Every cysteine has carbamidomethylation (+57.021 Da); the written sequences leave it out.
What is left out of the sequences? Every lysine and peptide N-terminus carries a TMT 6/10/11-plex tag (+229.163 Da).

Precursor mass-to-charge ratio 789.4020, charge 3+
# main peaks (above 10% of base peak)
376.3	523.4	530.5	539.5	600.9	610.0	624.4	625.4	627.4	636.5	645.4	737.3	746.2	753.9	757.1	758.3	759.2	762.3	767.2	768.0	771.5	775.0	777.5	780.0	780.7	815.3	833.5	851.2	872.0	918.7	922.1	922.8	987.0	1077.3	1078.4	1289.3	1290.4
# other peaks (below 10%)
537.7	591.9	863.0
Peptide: SQDADSPGSSGAPENLTFK
Estimated confidence: high
Not ruled out: -
PTMs: only the fixed ones | Chemical formula: C95[13C]8H162N24[15N]2O37 | Calculated monoisotopic mass: 2365.1803 Da | Precursor error: +1.6 ppm | Cleavages seen: 10 of 18 | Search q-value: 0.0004 | Protein match: Afadin (AFDN, P55196) | Species: Homo sapiens
Matched peaks: 376.3 y1, 523.4 y2, 624.4 y3, 737.3 y4, 851.2 y5, 1077.3 y7, 539.5 y7(2+), 767.2 y13(2+), 746.2 b5, 537.7 b9(2+), 610.0 b11(2+), 1289.3 b12, 645.4 b12(2+), 872.0 b16(2+), 922.8 b17(2+), 600.9 b11-18(2+), 863.0 b16-18(2+), 987.0 b18-18(2+), 815.3 b15(2+) or b6-18, 833.5 b6 or y5-18, 625.4 y3 13C, 1078.4 y7 13C, 1290.4 b12 13C

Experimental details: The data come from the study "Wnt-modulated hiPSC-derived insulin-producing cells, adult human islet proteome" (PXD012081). The sample was prepared from Homo sapiens. Experimental condition: run type: fraction series; material: hiPSC-derived pancreatic endocrine cells and adult pancreatic islets (mixed in TMT pool); extract: basic pH reversed-phase peptide fraction. Cleaved with trypsin. Recorded with CID fragmentation (instrument: Orbitrap Fusion). Low-resolution MS/MS; allow 0.5 m/z on fragment masses.